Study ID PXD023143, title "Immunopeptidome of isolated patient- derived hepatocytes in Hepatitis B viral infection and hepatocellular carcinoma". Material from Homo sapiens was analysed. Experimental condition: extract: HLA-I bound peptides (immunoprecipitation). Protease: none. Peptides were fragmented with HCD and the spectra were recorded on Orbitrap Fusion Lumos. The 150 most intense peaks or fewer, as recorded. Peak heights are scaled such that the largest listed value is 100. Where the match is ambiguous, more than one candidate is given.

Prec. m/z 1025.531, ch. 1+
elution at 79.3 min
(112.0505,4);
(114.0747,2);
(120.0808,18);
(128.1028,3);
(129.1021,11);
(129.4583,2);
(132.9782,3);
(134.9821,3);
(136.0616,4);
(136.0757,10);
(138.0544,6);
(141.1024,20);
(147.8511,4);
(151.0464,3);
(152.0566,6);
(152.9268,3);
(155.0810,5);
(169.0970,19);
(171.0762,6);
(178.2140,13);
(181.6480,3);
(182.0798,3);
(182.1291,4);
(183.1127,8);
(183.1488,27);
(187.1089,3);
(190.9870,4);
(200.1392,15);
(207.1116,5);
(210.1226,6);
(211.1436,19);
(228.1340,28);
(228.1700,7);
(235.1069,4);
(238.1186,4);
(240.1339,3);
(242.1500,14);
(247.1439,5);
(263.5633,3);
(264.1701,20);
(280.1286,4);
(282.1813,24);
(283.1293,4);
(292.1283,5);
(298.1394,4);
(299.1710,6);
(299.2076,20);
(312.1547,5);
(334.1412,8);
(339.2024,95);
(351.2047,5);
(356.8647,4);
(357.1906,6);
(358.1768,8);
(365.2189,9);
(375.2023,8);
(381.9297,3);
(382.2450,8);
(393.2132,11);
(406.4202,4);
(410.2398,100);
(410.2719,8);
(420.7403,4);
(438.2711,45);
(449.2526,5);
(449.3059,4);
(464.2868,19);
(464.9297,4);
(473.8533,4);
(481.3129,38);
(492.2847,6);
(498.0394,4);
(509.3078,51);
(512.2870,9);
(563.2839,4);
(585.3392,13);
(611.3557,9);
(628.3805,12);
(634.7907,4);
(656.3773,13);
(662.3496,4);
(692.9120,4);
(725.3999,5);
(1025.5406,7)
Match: APIQVFSTY
Certainty: 99%
Molecular formula: C49H72N10O14
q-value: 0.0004
Taxon: Homo sapiens
Residues whose order the peaks leave open: A1-P2
Fragment matches:
b4 410.2398
internal PIQ 339.2024
b5 509.3078
internal PIQV 438.2711
a5 481.3129
b3 282.1813
a2 141.1024
b2 169.0970
F immonium 120.0808
internal PIQVF 585.3392
b6 656.3773
a6 628.3805
b4-NH3 393.2132
Y immonium 136.0757
internal QVF 375.2023
a4 382.2450
b5-NH3 492.2847
b7-H2O 725.3999
y2 283.1293
y1 182.0798